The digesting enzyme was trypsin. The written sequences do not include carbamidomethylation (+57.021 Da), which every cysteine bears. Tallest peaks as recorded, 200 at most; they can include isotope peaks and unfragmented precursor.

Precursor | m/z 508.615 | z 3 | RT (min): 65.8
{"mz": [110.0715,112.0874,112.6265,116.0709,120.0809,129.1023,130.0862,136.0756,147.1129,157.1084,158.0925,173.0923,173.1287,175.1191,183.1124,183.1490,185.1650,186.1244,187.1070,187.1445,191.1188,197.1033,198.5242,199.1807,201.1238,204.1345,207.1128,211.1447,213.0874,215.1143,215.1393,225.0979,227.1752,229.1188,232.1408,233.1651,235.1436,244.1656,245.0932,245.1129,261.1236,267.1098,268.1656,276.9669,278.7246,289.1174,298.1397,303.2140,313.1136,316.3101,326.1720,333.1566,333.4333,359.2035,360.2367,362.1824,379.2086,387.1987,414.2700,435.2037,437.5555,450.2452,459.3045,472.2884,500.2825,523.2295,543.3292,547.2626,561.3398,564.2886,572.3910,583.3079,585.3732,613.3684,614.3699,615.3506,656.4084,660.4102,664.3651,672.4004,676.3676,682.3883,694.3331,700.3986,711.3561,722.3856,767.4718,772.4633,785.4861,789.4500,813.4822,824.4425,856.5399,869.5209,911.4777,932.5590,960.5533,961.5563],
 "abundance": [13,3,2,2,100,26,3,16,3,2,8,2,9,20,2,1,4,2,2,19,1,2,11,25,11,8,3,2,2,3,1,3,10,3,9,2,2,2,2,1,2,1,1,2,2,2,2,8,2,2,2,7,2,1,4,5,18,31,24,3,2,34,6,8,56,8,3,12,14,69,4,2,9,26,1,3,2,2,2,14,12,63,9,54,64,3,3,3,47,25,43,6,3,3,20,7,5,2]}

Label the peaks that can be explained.
175.1191 y1 +R, 232.1408 y2 +G, 379.2086 y3 +F, 450.2452 y4 +A, 564.2886 y5 +N, 711.3561 y6 +F, 824.4425 y7 +L, 911.4777 y8 +S, 387.1987 b3 +RTE, 500.2825 b4 +I, 613.3684 b5 +I, 700.3986 b6 +S, 813.4822 b7 +L, 960.5533 b8 +F, 157.1084 y1-18, 158.0925 y1-17, 215.1143 y2-17, 362.1824 y3-17, 547.2626 y5-17, 694.3331 y6-17, 682.3883 b6-18, 359.2035 a3, 472.2884 a4, 585.3732 a5, 672.4004 a6, 785.4861 a7, 932.5590 a8, 173.1287 int. IS-28, 183.1124 int. IS-18, 199.1807 int. II-28, 201.1238 int. IS, 227.1752 int. II, 333.1566 int. FNA, 112.0874 immonium R-17, 120.0809 immonium F, 614.3699 b5+i, 961.5563 b8+i

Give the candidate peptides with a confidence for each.
RTEIISLFNAFGR
P(correct): 0.99

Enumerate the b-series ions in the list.
b3, b4, b5, b6, b7 and b8.

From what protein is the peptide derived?
Putative endoplasmic reticulum oxidoreductin 1 (ERO1) (A0A3Q0KKU1), residues 433 to 445; number of other genes with the same peptide: 1.

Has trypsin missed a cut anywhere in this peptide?
Yes, 1; the enzyme did not cut after R1.